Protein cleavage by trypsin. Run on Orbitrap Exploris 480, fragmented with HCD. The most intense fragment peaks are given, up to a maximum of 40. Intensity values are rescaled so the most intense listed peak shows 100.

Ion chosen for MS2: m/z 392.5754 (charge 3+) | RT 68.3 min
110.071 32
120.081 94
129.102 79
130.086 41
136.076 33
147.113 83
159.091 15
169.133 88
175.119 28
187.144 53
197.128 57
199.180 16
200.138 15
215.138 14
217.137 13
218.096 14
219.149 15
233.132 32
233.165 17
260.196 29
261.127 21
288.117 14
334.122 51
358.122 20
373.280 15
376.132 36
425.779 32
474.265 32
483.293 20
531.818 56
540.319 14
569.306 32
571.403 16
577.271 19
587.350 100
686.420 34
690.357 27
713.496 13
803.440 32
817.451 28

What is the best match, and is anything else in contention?
LPDHNLLLIK, probability 0.99

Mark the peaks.
110.071 Imm-H
129.102 y1-H2O
130.086 y1-NH3
147.113 y1
187.144 y3++
260.196 y2
373.280 y3
425.779 y7++
483.293 y8++
531.818 y9++
577.271 b5
690.357 b6
713.496 y6
803.440 b7

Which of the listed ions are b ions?
b5, b6 and b7.

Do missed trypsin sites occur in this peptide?
The peptide contains none.

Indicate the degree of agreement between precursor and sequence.
A theoretical m/z of 392.5764 puts the error at -2.6 ppm.